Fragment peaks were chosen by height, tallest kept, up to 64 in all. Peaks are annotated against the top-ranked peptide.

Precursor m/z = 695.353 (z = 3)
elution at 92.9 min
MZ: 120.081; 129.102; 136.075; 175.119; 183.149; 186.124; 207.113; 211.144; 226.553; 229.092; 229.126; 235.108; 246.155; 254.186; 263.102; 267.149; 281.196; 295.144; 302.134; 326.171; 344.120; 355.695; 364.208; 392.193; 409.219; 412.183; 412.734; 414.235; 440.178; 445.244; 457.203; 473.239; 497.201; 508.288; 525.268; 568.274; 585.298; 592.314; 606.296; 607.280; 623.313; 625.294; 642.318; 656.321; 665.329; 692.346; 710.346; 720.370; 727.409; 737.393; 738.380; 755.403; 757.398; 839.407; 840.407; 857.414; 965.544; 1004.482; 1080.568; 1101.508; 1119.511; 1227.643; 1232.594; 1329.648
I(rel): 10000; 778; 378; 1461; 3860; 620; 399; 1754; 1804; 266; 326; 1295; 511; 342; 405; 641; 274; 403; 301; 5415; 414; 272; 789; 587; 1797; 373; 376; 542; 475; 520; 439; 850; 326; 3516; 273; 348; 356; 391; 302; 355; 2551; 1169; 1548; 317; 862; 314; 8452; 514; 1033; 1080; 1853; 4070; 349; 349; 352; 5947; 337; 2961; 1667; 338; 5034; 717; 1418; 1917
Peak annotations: 120.081 immonium F; 136.075 immonium Y; 175.119 y(1); 183.149 int(IP-CO); 186.124 b(2); 207.113 int(FS-CO); 211.144 int(IP); 229.092 int(GNG); 229.126 y(2)-NH3; 235.108 int(FS); 246.155 y(2); 263.102 int(DF); 267.149 int(FF-CO); 281.196 b(3)-H2O; 295.144 int(FF); 302.134 int(SDV); 326.171 int(PLD); 344.120 int(DGNG); 392.193 y(3)-NH3; 409.219 y(3); 414.235 b(4); 473.239 int(PLDF); 497.201 int(DFFS); 508.288 y(4); 568.274 b(6)-NH3; 585.298 b(6); 623.313 y(5); 625.294 b(7)-NH3; 642.318 b(7); 656.321 y(11)-H2O²⁺; 665.329 y(11)²⁺; 710.346 y(6); 727.409 a(8); 737.393 b(8)-H2O; 738.380 b(8)-NH3; 755.403 b(8); 839.407 y(7)-H2O; 840.407 y(7)-H2O M+1; 857.414 y(7); 965.544 b(10); 1004.482 y(8); 1080.568 b(11); 1101.508 y(9)-H2O; 1119.511 y(9); 1227.643 b(12); 1232.594 y(10); 1329.648 y(11)
Proposed peptides:
- GKLDGNGIPLDFFSDVYAR	very high
PTMs: none; Molecular formula: C95H142N24O29; Calculated mass: 2083.0375 Da; Share of listed intensity explained: 90%; Bonds covered: 15 of 18; Protein match: ABC-type dipeptide transport system, periplasmic component (Ferpe_0761, H9UBI5); Termini: one end was not made by the enzyme; Order not fixed by the main ion series: G1-K2, L3-D4, G5-N6

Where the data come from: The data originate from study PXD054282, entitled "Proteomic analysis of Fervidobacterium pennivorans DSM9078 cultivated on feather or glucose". Sample: Fervidobacterium pennivorans DSM 9078. Recorded for this sample: strain: DSM 9078; genome: CP003260. Proteolysis: trypsin. Run on Orbitrap Exploris 480.